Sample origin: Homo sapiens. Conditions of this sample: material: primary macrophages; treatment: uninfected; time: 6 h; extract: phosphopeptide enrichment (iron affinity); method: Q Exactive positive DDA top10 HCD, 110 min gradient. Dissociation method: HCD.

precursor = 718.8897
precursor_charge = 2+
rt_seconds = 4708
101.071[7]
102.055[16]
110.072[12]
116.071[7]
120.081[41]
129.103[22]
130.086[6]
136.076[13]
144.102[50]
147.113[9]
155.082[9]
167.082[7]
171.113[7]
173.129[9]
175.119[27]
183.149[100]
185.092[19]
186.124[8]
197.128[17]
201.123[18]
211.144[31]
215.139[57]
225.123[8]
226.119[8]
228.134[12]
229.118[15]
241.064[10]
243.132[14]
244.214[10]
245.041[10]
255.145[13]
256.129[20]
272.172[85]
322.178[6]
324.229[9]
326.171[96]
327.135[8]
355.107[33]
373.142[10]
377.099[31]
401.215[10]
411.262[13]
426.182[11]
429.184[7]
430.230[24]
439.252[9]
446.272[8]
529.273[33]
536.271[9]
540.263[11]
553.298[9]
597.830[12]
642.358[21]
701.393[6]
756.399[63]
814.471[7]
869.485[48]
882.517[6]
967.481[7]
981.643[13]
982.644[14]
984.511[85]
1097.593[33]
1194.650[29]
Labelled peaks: {"y1+ +R": 175.119, "y2+ +P": 272.172, "y3+ +E": 401.215, "y4+ +Q": 529.273, "y5+ +I": 642.358, "y6+ +N": 756.399, "y7+ +I": 869.485, "y8+ +D": 984.511, "y9+ +L": 1097.593, "y10+ +P": 1194.650, "y10++": 597.830, "b2+ +EL": 243.132, "y2-NH3+": 255.145, "y8-NH3+": 967.481, "b2-H2O+": 225.123, "b3-H2O+": 322.178, "a1+": 102.055, "a2+": 215.139, "internal-LP-CO": 183.149, "internal-LD-CO": 201.123, "internal-LP": 211.144, "internal-IN": 228.134, "internal-LD": 229.118, "internal-LPL": 324.229, "internal-PLD": 326.171, "internal-LPLD": 439.252, "internal-PLDIN": 553.298, "immonium Q": 101.071}
Candidates, best first:
#1 ELPLDINIQEPR, 99%
Elemental formula: C63H105N17O21
Error: -1.6 ppm
Share of listed intensity explained: 63%
Protein: Sideroflexin-3 (SFXN3, Q9BWM7)
Location: 3-14
Neutral mass: 1435.765 Da
Residues the ladder does not order: E1-L2